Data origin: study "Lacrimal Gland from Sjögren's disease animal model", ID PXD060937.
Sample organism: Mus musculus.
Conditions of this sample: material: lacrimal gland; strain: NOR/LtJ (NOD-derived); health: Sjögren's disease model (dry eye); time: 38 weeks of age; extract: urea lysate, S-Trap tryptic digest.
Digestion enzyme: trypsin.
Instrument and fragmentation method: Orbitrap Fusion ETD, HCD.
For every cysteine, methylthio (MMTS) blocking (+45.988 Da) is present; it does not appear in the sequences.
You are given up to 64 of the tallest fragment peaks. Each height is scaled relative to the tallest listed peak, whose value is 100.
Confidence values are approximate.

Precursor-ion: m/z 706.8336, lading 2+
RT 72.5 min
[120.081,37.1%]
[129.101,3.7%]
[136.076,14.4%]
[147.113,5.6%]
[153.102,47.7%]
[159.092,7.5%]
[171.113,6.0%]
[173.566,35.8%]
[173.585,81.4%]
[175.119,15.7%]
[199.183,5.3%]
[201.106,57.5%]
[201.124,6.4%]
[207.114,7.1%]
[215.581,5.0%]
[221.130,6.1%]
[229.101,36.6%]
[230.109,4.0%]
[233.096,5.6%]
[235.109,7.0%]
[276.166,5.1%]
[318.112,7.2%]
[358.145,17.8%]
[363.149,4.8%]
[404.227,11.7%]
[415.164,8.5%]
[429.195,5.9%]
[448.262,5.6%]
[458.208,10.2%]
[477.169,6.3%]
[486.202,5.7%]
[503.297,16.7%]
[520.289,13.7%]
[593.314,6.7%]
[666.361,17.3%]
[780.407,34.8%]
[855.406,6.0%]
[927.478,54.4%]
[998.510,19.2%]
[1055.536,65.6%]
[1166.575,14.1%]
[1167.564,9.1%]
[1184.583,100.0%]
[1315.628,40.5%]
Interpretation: PMEGAFNYVQTR
Conf.: 99%
Chemical formula: C62H93N17O19S
Calculated monoisotopic mass: 1411.6554 Da
Bonds covered: 11 of 11
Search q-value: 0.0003
From protein: Prolactin-inducible protein homolog (Pip, P02816)
Position in protein: 77-88
Neutral mass: 1411.653 Da
Labelled peaks: immonium F 120.081, immonium Y 136.076, y1 175.119, a2 201.106, b2 229.101, y2 276.166, internal MEG 318.112, b3 358.145, y3 404.227, b4 415.164, a5 458.208, b5 486.202, y4 503.297, y5 666.361, y6 780.407, y7 927.478, y8 998.510, y9 1055.536, y10-H2O 1166.575, y10-NH3 1167.564, y10 1184.583, y11 1315.628